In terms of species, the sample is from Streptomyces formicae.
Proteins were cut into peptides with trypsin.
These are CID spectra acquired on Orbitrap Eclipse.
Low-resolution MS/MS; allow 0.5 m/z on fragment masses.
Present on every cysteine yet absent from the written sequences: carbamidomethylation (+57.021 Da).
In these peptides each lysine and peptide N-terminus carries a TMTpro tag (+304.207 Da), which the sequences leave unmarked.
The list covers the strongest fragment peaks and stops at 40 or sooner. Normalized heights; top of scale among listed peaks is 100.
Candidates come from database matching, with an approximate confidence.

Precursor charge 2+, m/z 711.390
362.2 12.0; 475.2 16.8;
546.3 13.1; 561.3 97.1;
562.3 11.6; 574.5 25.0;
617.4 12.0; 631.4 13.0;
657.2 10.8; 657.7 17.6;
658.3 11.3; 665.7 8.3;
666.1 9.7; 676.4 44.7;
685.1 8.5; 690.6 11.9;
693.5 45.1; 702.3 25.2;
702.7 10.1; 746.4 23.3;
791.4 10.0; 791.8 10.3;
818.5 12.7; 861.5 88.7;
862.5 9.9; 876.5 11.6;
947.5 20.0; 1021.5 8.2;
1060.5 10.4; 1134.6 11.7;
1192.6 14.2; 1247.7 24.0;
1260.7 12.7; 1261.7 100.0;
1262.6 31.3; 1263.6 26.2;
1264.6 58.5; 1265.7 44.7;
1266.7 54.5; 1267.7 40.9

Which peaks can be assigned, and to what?
b1: 362.2
b2: 475.2
b3: 546.3
y4: 561.3
y4+i: 562.3
b4: 617.4
y5-18: 658.3
y5: 676.4
p-18^2: 702.3
b5: 746.4
b6: 861.5
b6+i: 862.5
y7: 876.5
y8: 947.5
b7: 1021.5
y9: 1060.5
b8: 1134.6
b9: 1247.7

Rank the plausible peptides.
  GLAAEDCLLR [0.99]

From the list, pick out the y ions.
y4, y5, y7, y8 and y9.

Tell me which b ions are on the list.
b1, b2, b3, b4, b5, b6, b7, b8 and b9.

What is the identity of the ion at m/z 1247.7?
m/z 1247.7 is labelled b9, which refers to the first 9 residues (GLAAEDCLL), charge 1+.